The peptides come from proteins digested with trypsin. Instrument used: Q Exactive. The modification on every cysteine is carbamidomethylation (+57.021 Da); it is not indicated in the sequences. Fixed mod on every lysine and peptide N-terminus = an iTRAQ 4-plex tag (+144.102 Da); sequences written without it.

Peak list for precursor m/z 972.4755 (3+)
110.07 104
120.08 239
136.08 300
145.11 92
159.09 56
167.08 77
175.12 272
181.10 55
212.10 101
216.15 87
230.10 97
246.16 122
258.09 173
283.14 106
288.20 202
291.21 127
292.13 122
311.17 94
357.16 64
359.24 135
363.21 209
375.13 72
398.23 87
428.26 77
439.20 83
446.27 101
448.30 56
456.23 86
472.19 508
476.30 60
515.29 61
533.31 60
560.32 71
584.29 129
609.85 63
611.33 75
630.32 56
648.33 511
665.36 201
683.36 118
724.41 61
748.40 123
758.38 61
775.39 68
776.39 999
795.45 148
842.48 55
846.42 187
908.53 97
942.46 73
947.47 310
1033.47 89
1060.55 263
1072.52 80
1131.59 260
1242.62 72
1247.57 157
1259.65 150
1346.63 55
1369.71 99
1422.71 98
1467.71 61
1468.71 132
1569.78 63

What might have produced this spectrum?
TISSDQPCVDVFYQALTYVQSGHR 99%

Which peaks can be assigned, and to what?
immonium H at 110.07; immonium F at 120.08; immonium Y at 136.08; intact tag at 145.11; y1 at 175.12; int(PC-CO) at 230.10; b1 at 246.16; int(PC) at 258.09; int(YQ) at 292.13; int(PCV) at 357.16; b2 at 359.24; int(CVD) at 375.13; b3-H2O at 428.26; y4-NH3 at 439.20; b3 at 446.27; y4 at 456.23; int(PCVD) at 472.19; b4-H2O at 515.29; b4 at 533.31; y5 at 584.29; b5 at 648.33; y6 at 683.36; a6 at 748.40; b6-H2O at 758.38; b6 at 776.39; y7 at 846.42; y8 at 947.47; b8 at 1033.47; y9 at 1060.55; y10 at 1131.59; y11-NH3 at 1242.62; b10 at 1247.57; y11 at 1259.65; b11 at 1346.63; y12 at 1422.71; y13 at 1569.78

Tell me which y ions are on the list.
y1, y4, y5, y6, y7, y8, y9, y10, y11, y12 and y13.

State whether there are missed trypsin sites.
None were missed.